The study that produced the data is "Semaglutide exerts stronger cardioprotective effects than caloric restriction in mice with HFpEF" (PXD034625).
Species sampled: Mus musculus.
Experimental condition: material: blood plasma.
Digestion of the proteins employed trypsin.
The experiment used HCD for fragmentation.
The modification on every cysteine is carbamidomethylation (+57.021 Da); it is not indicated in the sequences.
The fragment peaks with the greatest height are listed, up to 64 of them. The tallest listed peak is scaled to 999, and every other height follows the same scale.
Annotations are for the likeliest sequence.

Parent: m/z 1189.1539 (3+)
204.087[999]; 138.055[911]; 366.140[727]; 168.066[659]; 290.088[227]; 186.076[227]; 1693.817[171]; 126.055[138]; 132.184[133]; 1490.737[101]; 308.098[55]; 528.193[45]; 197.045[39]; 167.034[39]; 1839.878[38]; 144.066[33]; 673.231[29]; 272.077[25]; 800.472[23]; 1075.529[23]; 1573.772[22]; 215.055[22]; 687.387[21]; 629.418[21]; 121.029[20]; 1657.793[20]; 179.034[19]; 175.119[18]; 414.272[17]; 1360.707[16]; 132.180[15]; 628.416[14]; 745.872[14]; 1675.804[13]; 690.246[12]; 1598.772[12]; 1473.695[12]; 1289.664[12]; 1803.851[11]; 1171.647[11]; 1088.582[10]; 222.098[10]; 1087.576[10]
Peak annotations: 414.272 [y4]; 687.387 [y6 +CI]; 800.472 [y7 +L]; 1075.529 [y9 +CD]; 1289.664 [y11 +TL]; 138.055 [HexNAc fragment]; 144.066 [HexNAc fragment]; 168.066 [HexNAc-2H2O]; 186.076 [HexNAc-H2O]; 204.087 [HexNAc]; 290.088 [NeuGc-H2O]; 308.098 [NeuGc]; 366.140 [HexHexNAc]; 528.193 [Hex2HexNAc]; 745.872 [Y0²⁺]; 1490.737 [Y0]; 1693.817 [Y1]
Best match: NSTLCDLCIGPLK plus an N-glycan near 2075 Da; its composition is open
Conf.: very likely